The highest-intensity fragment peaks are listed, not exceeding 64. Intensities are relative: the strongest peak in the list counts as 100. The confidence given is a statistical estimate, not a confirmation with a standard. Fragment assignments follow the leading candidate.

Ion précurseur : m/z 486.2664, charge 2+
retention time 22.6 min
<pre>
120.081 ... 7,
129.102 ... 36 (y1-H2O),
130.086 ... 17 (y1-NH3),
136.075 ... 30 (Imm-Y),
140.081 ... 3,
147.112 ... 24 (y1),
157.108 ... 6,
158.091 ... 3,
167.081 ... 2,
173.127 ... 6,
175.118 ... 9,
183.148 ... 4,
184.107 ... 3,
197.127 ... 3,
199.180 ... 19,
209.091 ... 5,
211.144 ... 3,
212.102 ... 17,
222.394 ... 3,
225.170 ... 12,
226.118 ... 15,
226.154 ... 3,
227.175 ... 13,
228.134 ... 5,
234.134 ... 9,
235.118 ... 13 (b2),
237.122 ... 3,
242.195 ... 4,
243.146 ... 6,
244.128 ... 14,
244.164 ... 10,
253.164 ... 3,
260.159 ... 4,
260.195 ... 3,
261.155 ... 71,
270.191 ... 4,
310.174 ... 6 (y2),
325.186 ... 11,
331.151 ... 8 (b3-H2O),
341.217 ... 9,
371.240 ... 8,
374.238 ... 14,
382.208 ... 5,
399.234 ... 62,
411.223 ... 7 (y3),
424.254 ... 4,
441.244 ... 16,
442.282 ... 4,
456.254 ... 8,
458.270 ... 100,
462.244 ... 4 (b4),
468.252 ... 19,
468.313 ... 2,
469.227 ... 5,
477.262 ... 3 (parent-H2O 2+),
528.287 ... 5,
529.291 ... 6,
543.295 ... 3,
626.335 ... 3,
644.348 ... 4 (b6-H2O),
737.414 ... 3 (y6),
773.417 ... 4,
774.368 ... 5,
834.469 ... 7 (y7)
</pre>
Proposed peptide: HPNIVTYK [confident]
Modified residues: none; Chemical formula: C45H70N12O12; Precursor error: -5.5 ppm; Share of listed intensity explained: 22%; Protein: Serine/threonine-protein kinase Nek4 (Nek4, Q9Z1J2); Species: Mus musculus; Neutral mass: 970.518 Da; Order not fixed by the main ion series: N3-I4

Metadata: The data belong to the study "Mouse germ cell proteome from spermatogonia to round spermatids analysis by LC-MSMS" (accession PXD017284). The sample under study is from Mus musculus. Sample details: material: male germ cells; fraction: fraction 3. Digestion enzyme: trypsin. Mass spectrometer Q Exactive HF, fragmentation HCD.